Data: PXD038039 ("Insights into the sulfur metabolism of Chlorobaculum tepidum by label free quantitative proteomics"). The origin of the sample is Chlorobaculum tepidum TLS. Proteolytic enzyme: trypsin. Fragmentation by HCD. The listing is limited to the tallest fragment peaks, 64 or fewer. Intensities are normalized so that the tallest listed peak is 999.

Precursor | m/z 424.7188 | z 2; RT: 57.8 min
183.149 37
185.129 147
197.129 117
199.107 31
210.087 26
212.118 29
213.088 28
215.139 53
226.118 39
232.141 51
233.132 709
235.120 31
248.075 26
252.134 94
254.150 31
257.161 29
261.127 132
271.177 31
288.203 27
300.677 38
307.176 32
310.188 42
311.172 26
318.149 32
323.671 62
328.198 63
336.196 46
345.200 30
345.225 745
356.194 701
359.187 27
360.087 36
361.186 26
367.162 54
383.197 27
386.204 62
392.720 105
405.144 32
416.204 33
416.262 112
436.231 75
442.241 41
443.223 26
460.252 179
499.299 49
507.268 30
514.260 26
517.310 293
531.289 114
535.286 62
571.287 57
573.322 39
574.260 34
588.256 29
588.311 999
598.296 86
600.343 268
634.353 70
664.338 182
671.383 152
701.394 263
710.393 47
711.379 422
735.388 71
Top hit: M(ox)LGADGLR
Confidence: very high
Calculated monoisotopic mass: 847.4222 Da; Share of listed intensity explained: 49%; Bond coverage: 6 of 7; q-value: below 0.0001; Order not shown by the fragments: L7-R8
Explained peaks: 197.129 b2-CH4SO, 233.132 a2, 254.150 b3-CH4SO, 261.127 b2, 271.177 y2-NH3, 288.203 y2, 318.149 b3, 328.198 y3-NH3, 345.225 y3, 392.720 prec-CH4SO++, 416.204 prec-NH3++, 442.241 y4-H2O, 443.223 y4-NH3, 460.252 y4, 514.260 y5-NH3, 531.289 y5, 571.287 y6-NH3, 588.311 y6, 701.394 y7